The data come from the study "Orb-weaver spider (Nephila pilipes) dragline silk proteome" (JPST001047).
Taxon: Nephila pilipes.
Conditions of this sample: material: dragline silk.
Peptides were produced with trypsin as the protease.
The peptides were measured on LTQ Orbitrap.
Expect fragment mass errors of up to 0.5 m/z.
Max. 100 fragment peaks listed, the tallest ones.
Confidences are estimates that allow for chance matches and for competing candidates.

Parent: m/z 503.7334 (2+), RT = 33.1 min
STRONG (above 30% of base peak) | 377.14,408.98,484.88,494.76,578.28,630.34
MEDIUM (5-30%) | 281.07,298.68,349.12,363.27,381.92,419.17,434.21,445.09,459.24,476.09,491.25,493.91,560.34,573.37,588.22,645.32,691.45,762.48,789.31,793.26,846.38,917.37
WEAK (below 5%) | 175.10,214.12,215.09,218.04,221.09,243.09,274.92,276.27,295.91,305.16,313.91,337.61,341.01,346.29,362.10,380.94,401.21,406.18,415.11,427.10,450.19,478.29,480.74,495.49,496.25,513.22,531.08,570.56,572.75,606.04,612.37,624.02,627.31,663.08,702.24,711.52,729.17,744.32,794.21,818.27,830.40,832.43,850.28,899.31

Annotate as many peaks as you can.
305.16 [y4], 362.10 [y5 +G], 419.17 [y6 +G], 476.09 [y7 +G], 573.37 [y8 +P], 630.34 [y9 +G], 793.26 [y10 +Y], 850.28 [y11 +G], 214.12 [b3 +GVG], 377.14 [b4 +Y], 434.21 [b5 +G], 588.22 [b7 +PG], 645.32 [b8 +G], 702.24 [b9 +G], 789.31 [b10 +S], 846.38 [b11 +G], 917.37 [b12 +A], 612.37 [y9-H2O], 627.31 [b8-H2O], 349.12 [a4], 560.34 [a7], 494.76 [precursor-H2O++], 794.21 [y10 isotope]

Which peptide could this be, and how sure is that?
GVGYGPGGGSGAA
Probability: 99%

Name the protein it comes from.
Major ampullate spidroin 3B variant 1 (MaSp3B1, A0A8X6QY90), residues 442 to 454.

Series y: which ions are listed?
y4, y5, y6, y7, y8, y9, y10 and y11.